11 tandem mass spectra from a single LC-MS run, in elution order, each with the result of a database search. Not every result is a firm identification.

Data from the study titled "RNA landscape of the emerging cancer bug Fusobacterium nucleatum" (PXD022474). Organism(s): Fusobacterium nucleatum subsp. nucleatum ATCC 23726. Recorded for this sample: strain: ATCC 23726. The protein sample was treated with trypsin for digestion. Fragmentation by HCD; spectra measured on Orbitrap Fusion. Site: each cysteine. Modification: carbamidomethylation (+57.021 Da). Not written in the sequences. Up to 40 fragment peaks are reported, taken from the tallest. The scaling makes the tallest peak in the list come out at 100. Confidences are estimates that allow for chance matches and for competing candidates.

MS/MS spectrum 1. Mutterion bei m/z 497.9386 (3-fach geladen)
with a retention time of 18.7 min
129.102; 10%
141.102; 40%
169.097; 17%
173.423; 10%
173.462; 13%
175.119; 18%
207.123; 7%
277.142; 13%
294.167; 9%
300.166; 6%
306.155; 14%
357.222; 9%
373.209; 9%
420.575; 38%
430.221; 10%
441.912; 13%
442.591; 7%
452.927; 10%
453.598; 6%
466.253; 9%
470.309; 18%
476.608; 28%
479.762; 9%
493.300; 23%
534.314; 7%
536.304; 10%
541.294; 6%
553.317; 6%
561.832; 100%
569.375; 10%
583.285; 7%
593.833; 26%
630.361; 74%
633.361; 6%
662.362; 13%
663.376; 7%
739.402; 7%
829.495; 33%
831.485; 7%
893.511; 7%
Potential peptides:
1. (+26)-AAHHRPYVIVM(ox)R | 85%
PTMs: an acetaldehyde adduct on the N-terminus and oxidation on M11
Bond coverage: 7 of 11
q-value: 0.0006
Residues whose order the peaks leave open: A1-A2, H4-R5, P6-Y7, V10-M11
Peak labels: y1 at 175.119, y4 at 534.314, y7 at 893.511, y9^2 at 593.833, y10^2 at 662.362, y10^3 at 441.912, b2 at 169.097, b3 at 306.155, b5^2 at 300.166, b7^2 at 430.221, b8^2 at 479.762, b9^2 at 536.304, y4-64 at 470.309, y7-64 at 829.495, y9-64^2 at 561.832, y10-64^2 at 630.361, a2 at 141.102, precursor-64^3 at 476.608

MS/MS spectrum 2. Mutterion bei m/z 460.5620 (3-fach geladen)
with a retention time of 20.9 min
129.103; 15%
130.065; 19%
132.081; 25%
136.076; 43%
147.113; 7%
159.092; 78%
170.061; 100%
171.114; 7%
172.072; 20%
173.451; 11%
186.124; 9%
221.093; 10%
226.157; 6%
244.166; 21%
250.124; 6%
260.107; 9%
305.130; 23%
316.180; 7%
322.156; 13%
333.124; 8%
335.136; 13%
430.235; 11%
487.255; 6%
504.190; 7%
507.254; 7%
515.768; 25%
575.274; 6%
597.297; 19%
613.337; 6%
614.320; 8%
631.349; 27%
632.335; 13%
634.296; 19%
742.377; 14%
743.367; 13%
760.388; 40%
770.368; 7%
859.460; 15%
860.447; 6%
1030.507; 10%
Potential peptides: unassigned

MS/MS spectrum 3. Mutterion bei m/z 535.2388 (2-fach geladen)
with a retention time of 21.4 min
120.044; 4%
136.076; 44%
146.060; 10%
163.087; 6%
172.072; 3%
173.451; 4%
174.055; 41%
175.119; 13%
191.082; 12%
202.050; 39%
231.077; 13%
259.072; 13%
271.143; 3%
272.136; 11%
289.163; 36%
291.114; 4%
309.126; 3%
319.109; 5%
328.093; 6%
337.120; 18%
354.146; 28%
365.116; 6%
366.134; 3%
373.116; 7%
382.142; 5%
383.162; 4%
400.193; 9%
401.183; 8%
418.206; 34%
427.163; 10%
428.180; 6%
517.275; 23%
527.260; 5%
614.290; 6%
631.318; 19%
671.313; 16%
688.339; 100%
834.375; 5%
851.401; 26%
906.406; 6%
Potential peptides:
1. W(diox)YGNVENR | 90%
PTMs: dioxidation on W1
Bond coverage: 7 of 7
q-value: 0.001
Residues whose order the peaks leave open: none
Peak labels: y1 at 175.119, y2 at 289.163, y3 at 418.206, y4 at 517.275, y5 at 631.318, y6 at 688.339, y7 at 851.401, b2 at 382.142, y2-17 at 272.136, y3-18 at 400.193, y3-17 at 401.183, y5-17 at 614.290, y6-17 at 671.313, y7-17 at 834.375, a1 at 191.082, a2 at 354.146, int GN at 172.072, int GNV at 271.143, immonium Y at 136.076

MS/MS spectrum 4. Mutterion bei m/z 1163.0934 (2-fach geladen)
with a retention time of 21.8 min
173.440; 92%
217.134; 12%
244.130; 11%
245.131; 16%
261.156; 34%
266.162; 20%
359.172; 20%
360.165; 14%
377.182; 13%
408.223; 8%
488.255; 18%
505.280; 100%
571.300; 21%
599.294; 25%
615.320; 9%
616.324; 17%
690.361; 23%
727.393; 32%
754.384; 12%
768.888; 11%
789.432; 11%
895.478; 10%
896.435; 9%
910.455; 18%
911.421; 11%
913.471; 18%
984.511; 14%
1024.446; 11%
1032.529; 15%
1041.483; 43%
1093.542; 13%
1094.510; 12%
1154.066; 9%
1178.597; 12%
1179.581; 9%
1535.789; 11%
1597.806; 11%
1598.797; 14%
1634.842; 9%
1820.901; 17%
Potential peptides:
1. LGYQHKWAGHNSGVVGQPFNK at M+1 | 99%
PTMs: none
Bond coverage: 10 of 20
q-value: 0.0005
Residues whose order the peaks leave open: L1-H5, G9-H10, N11-V14, G16-Q17, N20-K21
Peak labels: y2 at 261.156, y3 at 408.223, y4 at 505.280, y6 at 690.361, y7 at 789.432, y15 at 1597.806, b5 at 599.294, b6 at 727.393, b7 at 913.471, b8 at 984.511, b10 at 1178.597, b15 at 1634.842, b17^2 at 910.455, b19^2 at 1032.529, y2-17 at 244.130, y4-17 at 488.255, y5-17 at 616.324, b7-18 at 895.478, b7-17 at 896.435, a5 at 571.300, precursor-17^2 at 1154.066, int PF-28 at 217.134, int PF at 245.131, int HK at 266.162, int PFN at 359.172, y15 isotope at 1598.797

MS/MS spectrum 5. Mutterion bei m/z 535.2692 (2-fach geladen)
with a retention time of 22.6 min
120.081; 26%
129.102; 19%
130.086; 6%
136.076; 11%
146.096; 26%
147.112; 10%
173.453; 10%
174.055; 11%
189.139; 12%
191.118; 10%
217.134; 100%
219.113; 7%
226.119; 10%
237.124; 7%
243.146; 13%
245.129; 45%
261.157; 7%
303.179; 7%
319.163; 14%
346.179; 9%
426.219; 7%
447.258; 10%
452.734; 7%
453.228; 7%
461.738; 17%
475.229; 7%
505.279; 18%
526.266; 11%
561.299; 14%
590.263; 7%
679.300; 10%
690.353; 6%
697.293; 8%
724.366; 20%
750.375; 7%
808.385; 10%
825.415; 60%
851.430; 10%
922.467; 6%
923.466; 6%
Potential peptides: no peptide assigned

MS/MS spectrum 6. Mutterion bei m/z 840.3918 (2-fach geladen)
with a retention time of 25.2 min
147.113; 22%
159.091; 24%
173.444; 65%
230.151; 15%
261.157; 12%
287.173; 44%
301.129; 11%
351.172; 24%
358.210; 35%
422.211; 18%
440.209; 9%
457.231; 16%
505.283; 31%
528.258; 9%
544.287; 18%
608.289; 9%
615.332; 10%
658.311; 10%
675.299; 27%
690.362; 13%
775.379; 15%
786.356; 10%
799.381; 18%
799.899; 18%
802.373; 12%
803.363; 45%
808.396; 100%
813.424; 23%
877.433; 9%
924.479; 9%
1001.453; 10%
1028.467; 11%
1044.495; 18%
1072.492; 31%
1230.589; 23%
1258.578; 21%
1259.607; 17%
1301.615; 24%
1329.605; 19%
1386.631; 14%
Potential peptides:
1. NWRW(diox)QPTAWAGM(ox)K | 90%
PTMs: dioxidation on W4 and oxidation on M12
Bond coverage: 10 of 12
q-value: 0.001
Residues whose order the peaks leave open: N1-W2, P6-T7
Peak labels: y1 at 147.113, y3 at 351.172, y4 at 422.211, y5 at 608.289, y8 at 877.433, b2 at 301.129, b3 at 457.231, b4 at 675.299, b5 at 803.363, b7 at 1001.453, b8 at 1072.492, b9 at 1258.578, b10 at 1329.605, b11 at 1386.631, y2-64 at 230.151, y3-64 at 287.173, y4-64 at 358.210, y5-64 at 544.287, y8-64 at 813.424, b3-17 at 440.209, a8 at 1044.495, a9 at 1230.589, a10 at 1301.615, precursor-64^2 at 808.396, immonium W at 159.091

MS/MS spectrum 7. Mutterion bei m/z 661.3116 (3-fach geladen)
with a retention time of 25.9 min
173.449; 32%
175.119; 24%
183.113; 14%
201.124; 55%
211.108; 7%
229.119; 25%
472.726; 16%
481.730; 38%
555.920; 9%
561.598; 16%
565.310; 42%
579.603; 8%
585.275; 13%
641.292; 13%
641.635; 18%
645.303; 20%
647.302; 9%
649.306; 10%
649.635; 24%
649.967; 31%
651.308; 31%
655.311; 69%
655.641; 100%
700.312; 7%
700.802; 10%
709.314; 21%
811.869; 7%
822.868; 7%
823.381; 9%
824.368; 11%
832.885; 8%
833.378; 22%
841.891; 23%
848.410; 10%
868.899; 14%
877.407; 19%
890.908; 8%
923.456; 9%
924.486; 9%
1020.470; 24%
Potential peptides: unassigned

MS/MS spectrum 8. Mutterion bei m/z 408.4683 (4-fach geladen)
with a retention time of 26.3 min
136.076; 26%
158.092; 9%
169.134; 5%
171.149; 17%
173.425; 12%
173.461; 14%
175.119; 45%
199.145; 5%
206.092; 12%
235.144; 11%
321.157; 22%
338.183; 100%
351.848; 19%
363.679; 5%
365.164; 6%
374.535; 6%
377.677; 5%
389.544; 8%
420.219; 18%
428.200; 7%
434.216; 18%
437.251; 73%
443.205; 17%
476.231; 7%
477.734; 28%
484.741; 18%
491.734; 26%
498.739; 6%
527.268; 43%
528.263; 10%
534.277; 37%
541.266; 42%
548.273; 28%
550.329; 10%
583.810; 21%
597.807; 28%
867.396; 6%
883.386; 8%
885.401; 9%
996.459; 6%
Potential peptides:
1. VVEYVEKPVIVYR + a calcium ion in place of two protons (+37.947 Da) (site open) | 90%
Peak labels: y1 at 175.119, y2 at 338.183, y3 at 437.251, b2 at 199.145, b7 at 885.401, b7^2 at 443.205, b8^2 at 491.734, b9^2 at 541.266, b10^2 at 597.807, y1-17 at 158.092, y2-17 at 321.157, b7-18 at 867.396, a2 at 171.149, immonium Y at 136.076

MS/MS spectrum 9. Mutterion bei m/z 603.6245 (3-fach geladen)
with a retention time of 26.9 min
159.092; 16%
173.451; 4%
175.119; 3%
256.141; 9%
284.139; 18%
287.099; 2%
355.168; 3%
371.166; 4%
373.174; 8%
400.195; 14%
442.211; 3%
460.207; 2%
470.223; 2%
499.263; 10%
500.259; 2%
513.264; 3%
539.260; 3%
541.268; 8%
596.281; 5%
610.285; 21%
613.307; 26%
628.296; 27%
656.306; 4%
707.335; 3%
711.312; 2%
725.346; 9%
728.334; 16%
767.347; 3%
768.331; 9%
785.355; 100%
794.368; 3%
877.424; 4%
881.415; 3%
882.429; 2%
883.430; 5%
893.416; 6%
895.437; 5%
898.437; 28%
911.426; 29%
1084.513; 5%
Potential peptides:
1. KEDPASPWLGDNVN(-nh3)AGR | 70%
Peak labels: y1 at 175.119, y4 at 400.195, y5 at 499.263, y6 at 613.307, y7 at 728.334, y8 at 785.355, y9 at 898.437, y10 at 1084.513, b3 at 373.174, b4 at 470.223, b5 at 541.268, b6 at 628.296, b7 at 725.346, b8 at 911.426, y6-17 at 596.281, y7-17 at 711.312, y8-18 at 767.347, y8-17 at 768.331, y9-17 at 881.415, b6-18 at 610.285, b7-18 at 707.335, b8-18 at 893.416, a5 at 513.264, a8 at 883.430, int PW at 284.139, int GDN at 287.099, int ASPW at 442.211, int PASPW at 539.260, immonium W at 159.092

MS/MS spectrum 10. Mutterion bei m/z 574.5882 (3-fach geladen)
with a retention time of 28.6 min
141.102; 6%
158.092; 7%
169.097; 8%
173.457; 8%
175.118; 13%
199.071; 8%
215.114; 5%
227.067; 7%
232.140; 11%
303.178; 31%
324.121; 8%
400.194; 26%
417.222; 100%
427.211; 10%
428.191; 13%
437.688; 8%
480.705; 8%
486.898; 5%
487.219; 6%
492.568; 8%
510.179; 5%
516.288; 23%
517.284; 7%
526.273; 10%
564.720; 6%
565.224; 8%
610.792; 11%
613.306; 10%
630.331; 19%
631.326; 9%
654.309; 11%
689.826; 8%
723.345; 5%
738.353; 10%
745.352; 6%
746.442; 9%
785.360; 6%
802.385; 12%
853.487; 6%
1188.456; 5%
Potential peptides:
1. EDPASPWLGDNVNAGR with an aluminium ion in place of three protons (+23.958 Da); the site is not settled | 90%
Peak labels: y1 at 175.118, y2 at 232.140, y3 at 303.178, y4 at 417.222, y5 at 516.288, y6 at 630.331, y7 at 745.352, y8 at 802.385, y1-17 at 158.092, y2-17 at 215.114, y4-17 at 400.194, y6-17 at 613.306, y8-17 at 785.360, b11-18 at 1188.456, int PA-28 at 141.102, int PA at 169.097

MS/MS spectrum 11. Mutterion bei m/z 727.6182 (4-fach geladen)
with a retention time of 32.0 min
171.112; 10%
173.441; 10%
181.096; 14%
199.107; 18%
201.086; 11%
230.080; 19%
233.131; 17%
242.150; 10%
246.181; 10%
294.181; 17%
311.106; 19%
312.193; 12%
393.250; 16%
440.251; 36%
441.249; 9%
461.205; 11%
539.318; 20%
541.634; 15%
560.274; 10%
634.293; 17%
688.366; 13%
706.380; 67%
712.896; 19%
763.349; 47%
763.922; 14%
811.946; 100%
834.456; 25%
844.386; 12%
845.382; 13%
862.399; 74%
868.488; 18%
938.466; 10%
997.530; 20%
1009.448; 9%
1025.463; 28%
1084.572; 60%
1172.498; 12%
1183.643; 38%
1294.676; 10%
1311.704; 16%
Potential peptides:
1. (+26)-DSNKYEVYM(ox)LPTLQVSYKPTDFVK | 75%
Peak labels: y2 at 246.181, y3 at 393.250, y6 at 706.380, y8 at 997.530, y9 at 1084.572, y10 at 1183.643, y11 at 1311.704, y12^2 at 712.896, y14^2 at 811.946, y14^3 at 541.634, y15^2 at 868.488, b7 at 862.399, b8 at 1025.463, b9 at 1172.498, y6-18 at 688.366, y11-17 at 1294.676, b7-18 at 844.386, a2 at 201.086, int PT-28 at 171.112, int PT-18 at 181.096, int PT at 199.107, int LQ at 242.150, int LPT-18 at 294.181, int YM(ox) at 311.106, int LPT at 312.193, int PTLQ at 440.251, int PTDF at 461.205, int PTLQV at 539.318, int PTDFV at 560.274